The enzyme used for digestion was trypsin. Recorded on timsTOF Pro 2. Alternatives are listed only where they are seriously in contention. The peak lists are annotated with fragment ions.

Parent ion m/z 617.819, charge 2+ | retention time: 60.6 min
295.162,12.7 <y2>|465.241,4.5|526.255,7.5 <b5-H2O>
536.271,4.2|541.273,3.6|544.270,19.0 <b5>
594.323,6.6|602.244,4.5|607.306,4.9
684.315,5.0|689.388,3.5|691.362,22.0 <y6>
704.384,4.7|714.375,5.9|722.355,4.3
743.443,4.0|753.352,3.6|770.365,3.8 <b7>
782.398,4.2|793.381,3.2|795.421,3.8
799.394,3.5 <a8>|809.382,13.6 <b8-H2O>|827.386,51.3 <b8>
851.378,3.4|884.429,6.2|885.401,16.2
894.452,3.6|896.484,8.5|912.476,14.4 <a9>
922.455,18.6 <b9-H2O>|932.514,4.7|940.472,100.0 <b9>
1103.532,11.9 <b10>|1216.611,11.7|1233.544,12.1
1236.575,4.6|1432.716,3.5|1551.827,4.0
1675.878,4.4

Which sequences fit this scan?
KQEGTPEGLYL [99%]

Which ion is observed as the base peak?
Peak m/z 940.472 -> b9: the first 9 residues (KQEGTPEGL), charge 1+.

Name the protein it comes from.
26S proteasome regulatory subunit 4 (PSMC1, P62191), residues 430 to 440.